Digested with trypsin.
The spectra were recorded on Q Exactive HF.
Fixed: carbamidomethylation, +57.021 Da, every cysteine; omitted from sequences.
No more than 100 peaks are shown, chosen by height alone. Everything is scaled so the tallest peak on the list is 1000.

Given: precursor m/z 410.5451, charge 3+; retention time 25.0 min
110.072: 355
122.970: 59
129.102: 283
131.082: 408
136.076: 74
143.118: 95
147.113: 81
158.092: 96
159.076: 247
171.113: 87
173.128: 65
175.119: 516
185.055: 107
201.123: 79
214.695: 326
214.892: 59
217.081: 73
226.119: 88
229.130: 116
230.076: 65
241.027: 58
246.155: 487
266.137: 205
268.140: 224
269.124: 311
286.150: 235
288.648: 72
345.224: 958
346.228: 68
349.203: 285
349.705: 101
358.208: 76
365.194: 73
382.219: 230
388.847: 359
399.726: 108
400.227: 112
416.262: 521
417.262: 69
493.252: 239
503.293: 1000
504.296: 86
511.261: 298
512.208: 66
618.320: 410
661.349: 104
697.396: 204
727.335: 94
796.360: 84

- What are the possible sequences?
  1. ERPQTDSAVAR | 0.99

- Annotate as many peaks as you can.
  175.12: y1
246.16: y2
345.22: y3
416.26: y4
503.29: y5
618.32: y6
286.15: b2
511.26: b4
727.34: b6
158.09: y1-NH3
229.13: y2-NH3
268.14: b2-H2O
269.12: b2-NH3
365.19: b3-H2O
493.25: b4-H2O
796.36: b7-H2O
131.08: internal SA-CO
143.12: internal AV-CO
159.08: internal SA
171.11: internal AV
217.08: internal TD
226.12: internal PQ
382.22: internal RPQ
346.23: y3 iso1
417.26: y4 iso1
504.30: y5 iso1

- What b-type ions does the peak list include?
  b2, b4 and b6.

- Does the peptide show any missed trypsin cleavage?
  The peptide contains none.

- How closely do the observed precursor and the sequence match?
  Since the calculated m/z is 410.5459, the error works out to -2.1 ppm.

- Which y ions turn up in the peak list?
  y1, y2, y3, y4, y5 and y6.